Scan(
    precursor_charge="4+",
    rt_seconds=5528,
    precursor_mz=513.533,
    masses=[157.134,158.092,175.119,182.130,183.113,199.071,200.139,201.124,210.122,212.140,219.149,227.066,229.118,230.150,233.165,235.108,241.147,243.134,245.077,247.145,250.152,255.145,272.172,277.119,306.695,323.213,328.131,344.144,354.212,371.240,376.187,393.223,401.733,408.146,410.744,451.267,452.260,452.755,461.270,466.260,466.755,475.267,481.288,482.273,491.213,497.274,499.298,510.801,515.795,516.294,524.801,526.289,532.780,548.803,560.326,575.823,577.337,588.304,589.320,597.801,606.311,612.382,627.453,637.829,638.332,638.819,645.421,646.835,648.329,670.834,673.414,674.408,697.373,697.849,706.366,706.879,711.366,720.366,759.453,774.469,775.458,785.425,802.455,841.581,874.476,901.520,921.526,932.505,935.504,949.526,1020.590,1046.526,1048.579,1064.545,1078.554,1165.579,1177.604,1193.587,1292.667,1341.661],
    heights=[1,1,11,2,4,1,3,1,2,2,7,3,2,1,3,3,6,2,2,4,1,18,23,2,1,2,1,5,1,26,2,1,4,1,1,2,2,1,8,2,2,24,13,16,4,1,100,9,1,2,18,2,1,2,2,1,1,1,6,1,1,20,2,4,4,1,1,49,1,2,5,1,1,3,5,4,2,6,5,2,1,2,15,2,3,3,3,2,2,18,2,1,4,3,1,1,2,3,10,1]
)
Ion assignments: 175.119 (y1+), 272.172 (y2+), 371.240 (y3+), 499.298 (y4+), 250.152 (y4++), 612.382 (y5+), 306.695 (y5++), 759.453 (y6+), 874.476 (y7+), 200.139 (b2+), 560.326 (b5+), 673.414 (b6+), 802.455 (b7+), 401.733 (b7++), 949.526 (b8+), 475.267 (b8++), 524.801 (b9++), 589.320 (b10++), 1292.667 (b11+), 646.835 (b11++), 720.366 (b12++), 158.092 (y1-NH3+), 255.145 (y2-NH3+), 354.212 (y3-NH3+), 481.288 (y4-H2O+), 482.273 (y4-NH3+), 182.130 (b2-H2O+), 183.113 (b2-NH3+), 785.425 (b7-NH3+), 932.505 (b8-NH3+), 466.260 (b8-H2O++), 466.755 (b8-NH3++), 515.795 (b9-H2O++), 637.829 (b11-H2O++), 711.366 (b12-H2O++), 645.421 (a6+), 921.526 (a8+), 201.124 (int(VE-CO)), 219.149 (int(FV-CO)), 227.066 (int(ED-H2O)), 229.118 (int(VE)), 243.134 (int(LE)), 245.077 (int(ED)), 247.145 (int(FV)), 277.119 (int(EF)), 344.144 (int(VED)), 376.187 (int(EFV)), 491.213 (int(FVED)), 638.332 (b11-H2O++ isotope)
Proposed peptide: KARGFLEFVEDFIQVPR
Reliability: almost certain
Chemical formula: C96H147N25O25
Theoretical neutral mass: 2050.1000 Da
Bonds covered: 13 of 16
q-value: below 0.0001
Taxon: Mus musculus
Residues the ladder does not order: K1-A2, R3-F5

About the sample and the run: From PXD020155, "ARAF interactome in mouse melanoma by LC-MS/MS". Material from Mus musculus was analysed. Recorded for this sample: strain: NRAS-mutated mouse melanoma cells; material: cultured melanoma cells; medium: HAM F-12 with 10% fetal bovine serum; extract: anti-ARAF immunoprecipitation, on-bead tryptic digest. Proteolysis was carried out with trypsin. Instrument used: Q Exactive HF-X. Fragmentation used: HCD.